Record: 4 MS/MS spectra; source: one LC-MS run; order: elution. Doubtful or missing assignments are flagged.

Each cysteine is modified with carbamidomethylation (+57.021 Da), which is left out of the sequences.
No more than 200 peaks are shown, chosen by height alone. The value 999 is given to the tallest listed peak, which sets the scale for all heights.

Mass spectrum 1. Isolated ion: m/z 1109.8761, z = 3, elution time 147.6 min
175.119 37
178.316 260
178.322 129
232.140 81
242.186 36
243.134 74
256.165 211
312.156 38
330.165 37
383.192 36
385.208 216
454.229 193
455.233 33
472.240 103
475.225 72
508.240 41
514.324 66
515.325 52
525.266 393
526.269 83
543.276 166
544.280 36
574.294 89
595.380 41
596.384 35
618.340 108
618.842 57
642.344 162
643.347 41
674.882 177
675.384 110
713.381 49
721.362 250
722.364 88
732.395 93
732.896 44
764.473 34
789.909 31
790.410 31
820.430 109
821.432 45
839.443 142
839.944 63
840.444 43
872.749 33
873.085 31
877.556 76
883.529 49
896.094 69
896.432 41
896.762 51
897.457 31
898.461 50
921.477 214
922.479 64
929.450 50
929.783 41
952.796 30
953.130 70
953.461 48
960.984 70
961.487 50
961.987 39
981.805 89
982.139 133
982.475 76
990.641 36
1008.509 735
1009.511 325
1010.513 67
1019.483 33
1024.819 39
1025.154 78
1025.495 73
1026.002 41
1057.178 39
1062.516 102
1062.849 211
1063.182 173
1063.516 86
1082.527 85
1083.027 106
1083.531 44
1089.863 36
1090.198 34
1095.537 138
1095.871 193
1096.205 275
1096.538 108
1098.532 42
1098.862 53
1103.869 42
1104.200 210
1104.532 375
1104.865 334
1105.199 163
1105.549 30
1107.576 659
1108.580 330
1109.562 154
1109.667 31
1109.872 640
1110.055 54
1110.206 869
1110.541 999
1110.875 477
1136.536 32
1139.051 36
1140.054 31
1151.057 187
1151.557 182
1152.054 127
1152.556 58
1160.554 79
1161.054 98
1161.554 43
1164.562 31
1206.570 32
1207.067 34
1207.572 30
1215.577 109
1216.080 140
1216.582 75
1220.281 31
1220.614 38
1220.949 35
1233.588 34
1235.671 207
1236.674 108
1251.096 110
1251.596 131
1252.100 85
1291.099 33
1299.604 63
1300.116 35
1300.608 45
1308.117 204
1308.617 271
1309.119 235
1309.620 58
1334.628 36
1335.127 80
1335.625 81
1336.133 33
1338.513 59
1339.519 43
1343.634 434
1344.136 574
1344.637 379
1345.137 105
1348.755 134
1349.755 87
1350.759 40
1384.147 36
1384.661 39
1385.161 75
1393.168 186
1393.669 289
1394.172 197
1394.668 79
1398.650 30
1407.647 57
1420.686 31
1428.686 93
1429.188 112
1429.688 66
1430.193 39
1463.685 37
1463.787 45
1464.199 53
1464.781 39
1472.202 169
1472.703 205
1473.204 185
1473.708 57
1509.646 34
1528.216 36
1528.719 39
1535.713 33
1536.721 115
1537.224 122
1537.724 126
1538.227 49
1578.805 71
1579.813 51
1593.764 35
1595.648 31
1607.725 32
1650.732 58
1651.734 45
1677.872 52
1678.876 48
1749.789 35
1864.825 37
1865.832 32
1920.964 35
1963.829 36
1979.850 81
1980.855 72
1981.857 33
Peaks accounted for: 175.119 = y1, 232.140 = y2, 475.225 = y4, 574.294 = y5, 721.362 = y6, 820.430 = y7, 921.477 = y8, 1008.509 = y9, 1107.576 = y10, 1235.671 = y11, 618.340 = y11++, 1348.755 = y12, 674.882 = y12++, 1463.787 = y13, 732.395 = y13++, 1578.805 = y14, 789.909 = y14++, 1677.872 = y15, 839.443 = y15++, 1920.964 = y18, 960.984 = y18++, 1082.527 = y20++, 1151.057 = y21++, 1215.577 = y22++, 1251.096 = y23++, 1308.117 = y24++, 1343.634 = y25++, 1393.168 = y26++, 1428.686 = y27++, 1472.202 = y28++, 981.805 = y28+++, 1536.721 = y29++, 1024.819 = y29+++, 1062.516 = y30+++, 256.165 = b2, 385.208 = b3, 472.240 = b4, 543.276 = b5, 642.344 = b6, 713.381 = b7, 898.461 = b9, 1164.562 = b11, 1407.647 = b13, 1535.713 = b15, 1650.732 = b16, 1749.789 = b17, 1864.825 = b18, 1979.850 = b19, 1160.554 = b22++, 1206.570 = y22-H2O++, 1299.604 = y24-NH3++, 1334.628 = y25-H2O++, 1335.127 = y25-NH3++, 1463.685 = y28-NH3++, 1528.216 = y29-NH3++, 454.229 = b4-H2O, 525.266 = b5-H2O, 1103.869 = precursor-H2O+++, 1104.200 = precursor-NH3+++, 1109.872 = precursor+++, 242.186 = int. LK, 243.134 = int. LE, 312.156 = int. LES-H2O, 330.165 = int. LES, 455.233 = b4-H2O iso1, 526.269 = b5-H2O iso1, 544.280 = b5 iso1, 618.842 = y11++ iso1, 643.347 = b6 iso1, 675.384 = y12++ iso1, 722.364 = y6 iso1, 732.896 = y13++ iso1, 790.410 = y14++ iso1, 821.432 = y7 iso1, 839.944 = y15++ iso1, 840.444 = y15++ iso2, 922.479 = y8 iso1, 961.487 = y18++ iso1, 961.987 = y18++ iso2, 982.139 = y28+++ iso1, 982.475 = y28+++ iso2, 1009.511 = y9 iso1, 1010.513 = y9 iso2, 1025.154 = y29+++ iso1, 1025.495 = y29+++ iso2, 1062.849 = y30+++ iso1, 1063.182 = y30+++ iso2, 1063.516 = y30+++ iso3, 1083.027 = y20++ iso1, 1083.531 = y20++ iso2, 1104.532 = precursor-NH3+++ iso1, 1104.865 = precursor-NH3+++ iso2, 1105.199 = precursor-NH3+++ iso3, 1108.580 = y10 iso1, 1110.206 = precursor+++ iso1, 1110.541 = precursor+++ iso2, 1110.875 = precursor+++ iso3, 1151.557 = y21++ iso1, 1152.054 = y21++ iso2, 1152.556 = y21++ iso3, 1161.054 = b22++ iso1, 1161.554 = b22++ iso2, 1207.067 = y22-H2O++ iso1, 1207.572 = y22-H2O++ iso2, 1216.080 = y22++ iso1, 1216.582 = y22++ iso2, 1236.674 = y11 iso1, 1251.596 = y23++ iso1, 1252.100 = y23++ iso2, 1300.116 = y24-NH3++ iso1, 1300.608 = y24-NH3++ iso2, 1308.617 = y24++ iso1, 1309.119 = y24++ iso2, 1309.620 = y24++ iso3, 1335.625 = y25-NH3++ iso1, 1336.133 = y25-NH3++ iso2, 1344.136 = y25++ iso1, 1344.637 = y25++ iso2, 1345.137 = y25++ iso3, 1349.755 = y12 iso1, 1350.759 = y12 iso2, 1393.669 = y26++ iso1, 1394.172 = y26++ iso2, 1394.668 = y26++ iso3, 1429.188 = y27++ iso1, 1429.688 = y27++ iso2, 1430.193 = y27++ iso3, 1464.199 = y28-NH3++ iso1, 1464.781 = y13 iso1, 1472.703 = y28++ iso1, 1473.204 = y28++ iso2, 1473.708 = y28++ iso3, 1528.719 = y29-NH3++ iso1, 1537.224 = y29++ iso1, 1537.724 = y29++ iso2, 1538.227 = y29++ iso3, 1579.813 = y14 iso1, 1651.734 = b16 iso1, 1678.876 = y15 iso1, 1865.832 = b18 iso1, 1980.855 = b19 iso1, 1981.857 = b19 iso2
Possible identities:
1. (+43.01)-VLESAVANAEHNEGADVDDLKVSTVFVNEGR - 0.80

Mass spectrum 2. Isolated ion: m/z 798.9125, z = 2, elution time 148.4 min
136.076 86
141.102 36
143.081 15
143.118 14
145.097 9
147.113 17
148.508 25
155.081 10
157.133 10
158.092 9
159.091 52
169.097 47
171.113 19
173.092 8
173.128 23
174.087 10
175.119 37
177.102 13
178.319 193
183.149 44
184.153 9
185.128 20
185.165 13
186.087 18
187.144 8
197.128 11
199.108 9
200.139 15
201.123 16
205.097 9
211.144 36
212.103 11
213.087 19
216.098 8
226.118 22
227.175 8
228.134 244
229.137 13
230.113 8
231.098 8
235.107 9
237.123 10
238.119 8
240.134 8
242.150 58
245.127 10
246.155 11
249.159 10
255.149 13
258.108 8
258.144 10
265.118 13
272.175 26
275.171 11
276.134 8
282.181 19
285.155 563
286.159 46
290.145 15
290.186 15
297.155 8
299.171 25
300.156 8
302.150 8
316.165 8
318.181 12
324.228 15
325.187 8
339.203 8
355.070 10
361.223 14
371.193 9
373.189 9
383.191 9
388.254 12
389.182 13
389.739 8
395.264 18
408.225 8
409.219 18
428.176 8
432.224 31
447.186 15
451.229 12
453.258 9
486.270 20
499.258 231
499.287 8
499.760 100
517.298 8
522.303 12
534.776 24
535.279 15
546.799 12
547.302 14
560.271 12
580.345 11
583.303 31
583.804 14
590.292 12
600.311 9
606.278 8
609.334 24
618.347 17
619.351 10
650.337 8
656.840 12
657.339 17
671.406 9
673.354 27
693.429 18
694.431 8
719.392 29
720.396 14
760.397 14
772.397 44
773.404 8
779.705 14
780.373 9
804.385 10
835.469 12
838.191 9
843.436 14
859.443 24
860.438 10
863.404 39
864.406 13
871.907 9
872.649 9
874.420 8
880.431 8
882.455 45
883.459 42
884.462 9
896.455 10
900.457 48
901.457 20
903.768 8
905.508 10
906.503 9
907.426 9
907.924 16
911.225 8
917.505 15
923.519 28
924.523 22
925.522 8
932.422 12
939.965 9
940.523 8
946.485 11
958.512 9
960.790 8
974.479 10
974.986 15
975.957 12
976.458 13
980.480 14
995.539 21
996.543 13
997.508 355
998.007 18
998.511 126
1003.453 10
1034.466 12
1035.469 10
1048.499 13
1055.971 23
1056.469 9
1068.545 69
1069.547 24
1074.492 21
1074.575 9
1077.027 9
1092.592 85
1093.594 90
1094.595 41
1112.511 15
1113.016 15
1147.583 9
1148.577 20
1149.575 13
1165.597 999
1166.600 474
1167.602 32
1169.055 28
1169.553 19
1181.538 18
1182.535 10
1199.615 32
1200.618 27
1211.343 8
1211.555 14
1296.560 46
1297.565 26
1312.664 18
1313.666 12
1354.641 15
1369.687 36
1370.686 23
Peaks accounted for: 175.119 = y1, 246.155 = y2, 409.219 = y3, 522.303 = y4, 609.334 = y5, 772.397 = y6, 843.436 = y7, 900.457 = y8, 997.508 = y9, 499.258 = y9++, 1068.545 = y10, 534.776 = y10++, 1165.597 = y11, 583.303 = y11++, 1312.664 = y12, 656.840 = y12++, 1369.687 = y13, 228.134 = b2, 285.155 = b3, 432.224 = b4, 600.311 = b6, 158.092 = y1-NH3, 980.480 = y9-NH3, 1147.583 = y11-H2O, 1148.577 = y11-NH3, 200.139 = a2, 141.102 = int. PA-CO, 143.118 = int. LG-CO, 155.081 = int. PG, 169.097 = int. PA, 171.113 = int. LG, 173.128 = int. SI-CO, 177.102 = int. GF-CO, 201.123 = int. SI, 205.097 = int. GF, 226.118 = int. APG, 235.107 = int. AY, 245.127 = int. FP, 297.155 = int. APGA, 302.150 = int. GFP, 316.165 = int. FPA, 318.181 = int. LGF, 373.189 = int. GFPA, 389.182 = int. PGAY, 136.076 = immonium Y, 229.137 = b2 iso1, 286.159 = b3 iso1, 499.760 = y9++ iso1, 535.279 = y10++ iso1, 583.804 = y11++ iso1, 657.339 = y12++ iso1, 773.404 = y6 iso1, 901.457 = y8 iso1, 998.511 = y9 iso1, 1069.547 = y10 iso1, 1149.575 = y11-NH3 iso1, 1166.600 = y11 iso1, 1167.602 = y11 iso2, 1313.666 = y12 iso1, 1370.686 = y13 iso1
Possible identities:
1. (+43.01)-ALGFPAPGAYSIYAR - 0.90

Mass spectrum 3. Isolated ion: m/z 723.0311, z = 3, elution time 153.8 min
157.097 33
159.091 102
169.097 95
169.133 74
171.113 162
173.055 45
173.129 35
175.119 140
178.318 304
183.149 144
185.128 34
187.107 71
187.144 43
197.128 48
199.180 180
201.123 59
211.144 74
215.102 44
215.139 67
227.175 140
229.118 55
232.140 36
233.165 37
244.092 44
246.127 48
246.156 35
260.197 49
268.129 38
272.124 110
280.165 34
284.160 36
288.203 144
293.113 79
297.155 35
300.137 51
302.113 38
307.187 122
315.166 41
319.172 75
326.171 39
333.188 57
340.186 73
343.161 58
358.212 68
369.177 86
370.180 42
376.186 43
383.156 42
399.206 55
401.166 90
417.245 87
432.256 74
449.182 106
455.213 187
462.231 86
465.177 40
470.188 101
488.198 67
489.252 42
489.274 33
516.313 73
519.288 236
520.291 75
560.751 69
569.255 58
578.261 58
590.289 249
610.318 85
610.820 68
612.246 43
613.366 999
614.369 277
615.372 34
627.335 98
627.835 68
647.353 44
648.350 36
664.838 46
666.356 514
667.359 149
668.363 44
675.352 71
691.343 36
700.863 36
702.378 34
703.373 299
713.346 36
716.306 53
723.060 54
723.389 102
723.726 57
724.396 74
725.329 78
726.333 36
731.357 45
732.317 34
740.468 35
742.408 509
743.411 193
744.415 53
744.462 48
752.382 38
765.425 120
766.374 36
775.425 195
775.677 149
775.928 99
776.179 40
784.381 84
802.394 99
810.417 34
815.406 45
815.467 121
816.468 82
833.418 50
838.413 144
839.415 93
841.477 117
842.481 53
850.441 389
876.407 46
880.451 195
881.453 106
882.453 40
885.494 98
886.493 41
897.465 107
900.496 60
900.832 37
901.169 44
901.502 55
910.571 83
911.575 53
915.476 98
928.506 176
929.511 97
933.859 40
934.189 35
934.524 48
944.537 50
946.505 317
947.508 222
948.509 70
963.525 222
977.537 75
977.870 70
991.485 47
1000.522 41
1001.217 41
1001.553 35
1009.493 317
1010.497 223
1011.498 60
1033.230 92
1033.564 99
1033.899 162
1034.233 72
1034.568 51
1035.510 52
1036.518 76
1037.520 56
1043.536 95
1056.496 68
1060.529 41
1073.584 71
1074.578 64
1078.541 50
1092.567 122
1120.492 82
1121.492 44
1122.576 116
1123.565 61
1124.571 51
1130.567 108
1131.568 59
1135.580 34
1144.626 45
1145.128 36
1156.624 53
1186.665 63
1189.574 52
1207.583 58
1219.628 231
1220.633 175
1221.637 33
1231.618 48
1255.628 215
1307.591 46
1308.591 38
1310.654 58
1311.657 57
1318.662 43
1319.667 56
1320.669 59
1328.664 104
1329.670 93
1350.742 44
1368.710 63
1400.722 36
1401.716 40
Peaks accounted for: 175.119 = y1, 288.203 = y2, 417.245 = y3, 516.313 = y4, 613.366 = y5, 307.187 = y5++, 742.408 = y6, 841.477 = y7, 928.506 = y8, 1043.536 = y9, 1130.567 = y10, 1231.618 = y11, 1328.664 = y12, 664.838 = y12++, 227.175 = b2, 489.274 = b4, 675.352 = b5, 838.413 = b6, 1036.518 = b8, 1310.654 = y12-H2O, 1307.591 = b11-H2O, 199.180 = a2, 647.353 = a5, 810.417 = a6, 326.171 = int. VEP, 376.186 = int. LFD, 401.166 = int. PTSD, 449.182 = int. FDW, 455.213 = int. EPVE, 465.177 = int. DWY, 488.198 = int. PTSDS, 612.246 = int. FDWY, 159.091 = immonium W, 614.369 = y5 iso1, 615.372 = y5 iso2, 743.411 = y6 iso1, 744.415 = y6 iso2, 839.415 = b6 iso1, 842.481 = y7 iso1, 929.511 = y8 iso1, 1037.520 = b8 iso1, 1131.568 = y10 iso1, 1308.591 = b11-H2O iso1, 1311.657 = y12-H2O iso1, 1329.670 = y12 iso1
Possible identities:
1. ILFDWYPTSDSVEPVELR selected as M+1 - 0.99

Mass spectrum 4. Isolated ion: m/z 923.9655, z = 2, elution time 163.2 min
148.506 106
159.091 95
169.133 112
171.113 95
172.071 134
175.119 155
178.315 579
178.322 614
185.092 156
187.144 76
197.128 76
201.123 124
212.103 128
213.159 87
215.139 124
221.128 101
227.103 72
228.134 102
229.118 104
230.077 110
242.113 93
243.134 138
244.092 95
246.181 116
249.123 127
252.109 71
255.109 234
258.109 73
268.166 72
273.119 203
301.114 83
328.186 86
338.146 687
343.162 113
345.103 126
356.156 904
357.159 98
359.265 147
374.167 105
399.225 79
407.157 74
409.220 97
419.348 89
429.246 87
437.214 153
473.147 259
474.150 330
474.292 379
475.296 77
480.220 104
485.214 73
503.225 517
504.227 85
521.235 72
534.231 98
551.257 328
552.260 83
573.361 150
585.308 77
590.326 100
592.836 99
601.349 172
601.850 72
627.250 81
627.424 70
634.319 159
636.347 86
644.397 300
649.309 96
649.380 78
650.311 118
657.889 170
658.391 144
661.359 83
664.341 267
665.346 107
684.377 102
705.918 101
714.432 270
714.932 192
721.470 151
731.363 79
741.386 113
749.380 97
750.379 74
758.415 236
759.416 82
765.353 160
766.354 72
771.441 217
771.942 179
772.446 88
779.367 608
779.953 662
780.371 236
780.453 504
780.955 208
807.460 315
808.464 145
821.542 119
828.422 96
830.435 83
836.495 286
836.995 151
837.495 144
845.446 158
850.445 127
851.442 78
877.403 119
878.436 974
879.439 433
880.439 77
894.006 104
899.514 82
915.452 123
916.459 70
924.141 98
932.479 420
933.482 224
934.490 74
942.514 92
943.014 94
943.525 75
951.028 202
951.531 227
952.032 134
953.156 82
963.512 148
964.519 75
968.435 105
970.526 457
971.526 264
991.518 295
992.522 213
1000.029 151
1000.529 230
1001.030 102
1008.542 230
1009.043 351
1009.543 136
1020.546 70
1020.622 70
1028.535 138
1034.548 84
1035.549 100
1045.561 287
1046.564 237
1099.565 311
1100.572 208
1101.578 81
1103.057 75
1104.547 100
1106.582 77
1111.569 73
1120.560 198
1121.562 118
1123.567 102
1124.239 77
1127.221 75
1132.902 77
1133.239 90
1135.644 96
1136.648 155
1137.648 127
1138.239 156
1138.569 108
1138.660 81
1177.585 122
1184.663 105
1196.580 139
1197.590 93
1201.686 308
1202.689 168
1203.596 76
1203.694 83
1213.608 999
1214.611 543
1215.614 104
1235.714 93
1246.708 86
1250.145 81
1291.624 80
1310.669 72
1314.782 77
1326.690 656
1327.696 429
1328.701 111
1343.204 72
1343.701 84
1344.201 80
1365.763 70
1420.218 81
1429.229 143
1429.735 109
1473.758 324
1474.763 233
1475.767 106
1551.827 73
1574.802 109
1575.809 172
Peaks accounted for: 246.181 = y2, 359.265 = y3, 474.292 = y4, 573.361 = y5, 644.397 = y6, 807.460 = y7, 970.526 = y8, 1099.565 = y9, 1213.608 = y10, 1326.690 = y11, 1473.758 = y12, 1574.802 = y13, 172.071 = b2, 273.119 = b3, 374.167 = b4, 521.235 = b5, 634.319 = b6, 877.403 = b8, 1196.580 = y10-NH3, 255.109 = b3-H2O, 356.156 = b4-H2O, 503.225 = b5-H2O, 915.452 = precursor-NH3++, 328.186 = int. VDL, 399.225 = int. AVDL, 407.157 = int. NEY, 357.159 = b4-H2O iso1, 475.296 = y4 iso1, 504.227 = b5-H2O iso1, 808.464 = y7 iso1, 971.526 = y8 iso1, 1100.572 = y9 iso1, 1101.578 = y9 iso2, 1197.590 = y10-NH3 iso1, 1214.611 = y10 iso1, 1215.614 = y10 iso2, 1327.696 = y11 iso1, 1328.701 = y11 iso2, 1474.763 = y12 iso1, 1475.767 = y12 iso2, 1575.809 = y13 iso1
Possible identities:
1. (+43.01)-AGTTFLNEYYAVDLVK - 0.85

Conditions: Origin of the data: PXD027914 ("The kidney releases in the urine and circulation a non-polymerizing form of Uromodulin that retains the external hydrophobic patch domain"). The sample: organism: Homo sapiens; method: Orbitrap Fusion Lumos, trypsin digest, EThcD. The digest was prepared with trypsin. Fragmentation was done with HCD.